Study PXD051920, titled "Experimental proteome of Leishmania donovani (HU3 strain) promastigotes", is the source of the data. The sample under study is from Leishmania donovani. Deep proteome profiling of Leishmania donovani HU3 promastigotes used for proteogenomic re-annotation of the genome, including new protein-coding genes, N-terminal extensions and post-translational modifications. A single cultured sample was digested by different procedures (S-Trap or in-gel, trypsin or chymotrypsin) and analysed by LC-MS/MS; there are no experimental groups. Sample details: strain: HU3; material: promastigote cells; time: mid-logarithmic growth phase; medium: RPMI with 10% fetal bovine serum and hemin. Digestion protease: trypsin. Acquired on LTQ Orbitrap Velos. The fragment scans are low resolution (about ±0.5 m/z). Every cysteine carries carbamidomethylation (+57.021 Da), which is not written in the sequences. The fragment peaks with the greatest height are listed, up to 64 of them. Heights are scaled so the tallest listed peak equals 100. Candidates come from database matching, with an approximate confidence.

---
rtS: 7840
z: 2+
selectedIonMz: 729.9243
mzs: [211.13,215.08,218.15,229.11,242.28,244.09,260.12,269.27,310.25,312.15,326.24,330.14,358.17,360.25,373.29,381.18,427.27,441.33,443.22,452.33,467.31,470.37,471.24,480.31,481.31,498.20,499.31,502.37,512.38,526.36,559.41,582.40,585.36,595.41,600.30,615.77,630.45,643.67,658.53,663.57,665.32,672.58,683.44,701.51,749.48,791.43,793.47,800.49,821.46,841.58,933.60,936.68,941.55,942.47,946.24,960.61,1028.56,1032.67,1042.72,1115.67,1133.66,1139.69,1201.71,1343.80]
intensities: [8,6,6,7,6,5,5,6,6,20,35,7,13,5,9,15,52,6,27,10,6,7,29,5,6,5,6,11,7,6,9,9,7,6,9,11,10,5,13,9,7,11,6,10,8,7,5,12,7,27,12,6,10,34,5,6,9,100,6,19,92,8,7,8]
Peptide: LQHPSSVALVTPLP - very strong
PTMs: none | Molecular formula: C67H111N17O19 | Explained intensity: 43% | Order not shown by the fragments: L1-Q2, H3-V7, A8-L9
Peak annotations:
y2-H2O+ 211.13
y2+ 229.11
b2+ 242.28
y3+ 326.24
y4+ 427.27
b9++ 467.31
y5+ 526.36
b13++ 672.58
b7+ 749.48
b9+ 933.60
b10+ 1032.67
b11-H2O+ 1115.67
b11+ 1133.66
b13+ 1343.80